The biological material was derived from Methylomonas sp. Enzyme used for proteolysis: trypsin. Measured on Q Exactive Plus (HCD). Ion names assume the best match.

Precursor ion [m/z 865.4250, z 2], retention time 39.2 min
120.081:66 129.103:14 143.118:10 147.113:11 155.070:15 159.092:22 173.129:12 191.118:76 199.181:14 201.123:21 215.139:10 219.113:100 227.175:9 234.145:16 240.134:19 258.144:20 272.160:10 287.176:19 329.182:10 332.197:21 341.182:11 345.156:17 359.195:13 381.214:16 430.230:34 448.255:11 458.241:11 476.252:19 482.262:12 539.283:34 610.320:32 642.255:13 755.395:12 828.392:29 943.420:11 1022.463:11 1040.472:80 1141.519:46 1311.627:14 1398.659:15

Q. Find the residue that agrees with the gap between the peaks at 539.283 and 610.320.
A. The match is alanine (A): gap 71.037, residue mass 71.037.

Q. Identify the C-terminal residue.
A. That is lysine (K).

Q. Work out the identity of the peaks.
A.
147.113,y1
234.145,y2
381.214,y3
482.262,y4
539.283,y5
610.320,y6
828.392,y8
943.420,y9
1040.472,y10
1141.519,y11
1311.627,y13
1398.659,y14
219.113,b2
332.197,b3
476.252,b5
129.103,y1-H2O
1022.463,y10-H2O
458.241,b5-H2O
191.118,a2
448.255,a5
173.129,internal-LS-CO
201.123,internal-LS
215.139,internal-IT
240.134,internal-LSG-H2O
258.144,internal-LSG
272.160,internal-GIT
359.195,internal-SGIT
120.081,imm. F

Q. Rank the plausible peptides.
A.
1. AFLSGITPDSMAGTFSK | 0.99

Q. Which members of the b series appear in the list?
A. b2, b3 and b5.

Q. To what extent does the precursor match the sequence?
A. Expected m/z 865.4269; deviation -2.2 ppm.